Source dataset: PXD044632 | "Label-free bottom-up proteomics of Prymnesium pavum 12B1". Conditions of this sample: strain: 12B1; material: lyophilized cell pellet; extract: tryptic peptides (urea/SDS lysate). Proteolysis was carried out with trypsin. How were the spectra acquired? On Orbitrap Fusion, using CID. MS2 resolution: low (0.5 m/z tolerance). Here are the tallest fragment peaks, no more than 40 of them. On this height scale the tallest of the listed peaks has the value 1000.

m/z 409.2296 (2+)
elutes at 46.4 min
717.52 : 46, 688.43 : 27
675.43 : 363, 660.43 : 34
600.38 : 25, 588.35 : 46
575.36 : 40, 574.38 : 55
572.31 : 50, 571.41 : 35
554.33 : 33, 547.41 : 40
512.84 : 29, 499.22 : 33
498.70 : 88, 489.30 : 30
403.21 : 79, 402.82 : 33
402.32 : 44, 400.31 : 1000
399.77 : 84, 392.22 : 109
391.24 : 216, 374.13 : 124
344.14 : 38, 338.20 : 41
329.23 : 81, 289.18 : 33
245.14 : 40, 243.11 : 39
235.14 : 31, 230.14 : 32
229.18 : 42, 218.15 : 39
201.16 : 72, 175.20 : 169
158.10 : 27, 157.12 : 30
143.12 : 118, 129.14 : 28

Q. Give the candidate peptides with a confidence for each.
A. AASWLAAK
Probability: 99%

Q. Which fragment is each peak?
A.
129.14	y1-H2O
143.12	b2
201.16	y2-NH3
218.15	y2
230.14	b3
289.18	y3
329.23	y6-H2O++
338.20	y6++
374.13	y7++
400.31	precursor-H2O++
402.32	y4
571.41	y5-NH3
572.31	a6
588.35	y5
600.38	b6
675.43	y6